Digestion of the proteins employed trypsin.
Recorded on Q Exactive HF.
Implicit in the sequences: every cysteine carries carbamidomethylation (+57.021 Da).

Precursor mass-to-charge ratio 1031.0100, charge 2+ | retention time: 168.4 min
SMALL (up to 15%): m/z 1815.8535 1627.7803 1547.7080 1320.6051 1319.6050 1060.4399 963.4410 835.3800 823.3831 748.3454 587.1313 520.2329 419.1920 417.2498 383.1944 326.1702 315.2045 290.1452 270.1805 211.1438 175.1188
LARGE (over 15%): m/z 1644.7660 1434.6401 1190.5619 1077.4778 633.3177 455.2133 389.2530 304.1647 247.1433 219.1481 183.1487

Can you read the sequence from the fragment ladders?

Precursor at m/z 1031.0100 and 2+, hence neutral mass 2060.005 Da.

y series, C-terminal residue first, counted from water plus a proton (19.018):
y1 175.1188: +156.1010 = R
y2 290.1452: +115.0264 = D
y3 419.1920: +129.0468 = E
y4 520.2329: +101.0409 = T
y5 633.3177: +113.0848 = L/I
y6 748.3454: +115.0277 = D
y7 835.3800: +87.0346 = S
y8 963.4410: +128.0610 = Q
y9 1077.4778: +114.0368 = N
y10 1190.5619: +113.0841 = L/I
y11 1319.6050: +129.0431 = E
y12 1434.6401: +115.0351 = D
y13 1547.7080: +113.0679 = L/I
y14 1644.7660: +97.0580 = P
Remainder from the last y ion to MH+: 416.25 = an unread stretch

b ladder from the N-terminus, baseline proton = 1.007:
b2 247.1433: +246.1360 = maybe F + V; order not shown
b3 304.1647: +57.0214 = G
b4 417.2498: +113.0851 = L/I

Partial sequence: <246.1360>GLPLDELNQSDLTEDR. Read L as L or I.

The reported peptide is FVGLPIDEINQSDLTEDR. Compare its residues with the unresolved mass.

246.1360: FV, 246.137 by calculation
Calculated mass 2060.006 Da; observed 2060.005 Da.

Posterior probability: 99%
What each peak is: 175.1188: y1, 290.1452: y2, 419.1920: y3, 520.2329: y4, 633.3177: y5, 748.3454: y6, 835.3800: y7, 963.4410: y8, 1077.4778: y9, 1190.5619: y10, 1319.6050: y11, 1434.6401: y12, 1547.7080: y13, 1644.7660: y14, 247.1433: b2, 304.1647: b3, 417.2498: b4, 219.1481: a2, 389.2530: a4, 183.1487: int. LP-CO, 211.1438: int. LP, 270.1805: int. VGL, 326.1702: int. PID, 455.2133: int. PIDE, 1320.6051: y11 isotope